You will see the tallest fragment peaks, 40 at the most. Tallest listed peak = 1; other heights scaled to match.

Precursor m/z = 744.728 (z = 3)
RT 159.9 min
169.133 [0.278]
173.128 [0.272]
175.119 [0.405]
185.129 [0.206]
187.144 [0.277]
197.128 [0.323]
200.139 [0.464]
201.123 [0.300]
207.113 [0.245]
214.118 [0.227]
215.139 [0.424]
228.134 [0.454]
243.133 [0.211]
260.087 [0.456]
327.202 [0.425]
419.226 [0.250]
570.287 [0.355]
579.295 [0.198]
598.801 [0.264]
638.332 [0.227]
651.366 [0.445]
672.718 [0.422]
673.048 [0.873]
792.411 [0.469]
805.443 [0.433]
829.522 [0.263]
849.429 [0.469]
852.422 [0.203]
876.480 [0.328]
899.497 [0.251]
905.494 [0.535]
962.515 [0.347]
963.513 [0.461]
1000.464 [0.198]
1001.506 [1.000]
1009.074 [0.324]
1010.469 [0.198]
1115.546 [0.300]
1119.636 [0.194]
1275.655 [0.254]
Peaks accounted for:
y_8	792.411
y_9 +L	905.494
y_11 +TL	1119.636
b_2 +LE	243.133
b_9	1000.464
y_13-H2O^2	651.366
b_11-H2O^2	598.801
b_18-H2O^2	962.515
a_2	215.139
Likeliest peptide: LENAK[+57.0215]DNASITLLDTTIASGK, probability 20% or LENAKD[+57.0215]NASITLLDTTIASGK, probability 5% or something else, probability 75%
These differ only in where the modification sits.

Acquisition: Recorded for this sample: organism: Synechococcus; treatment: cyanophage infection. The enzyme used for digestion was trypsin. The fragmentation method was HCD, and the measurements were made on Q Exactive.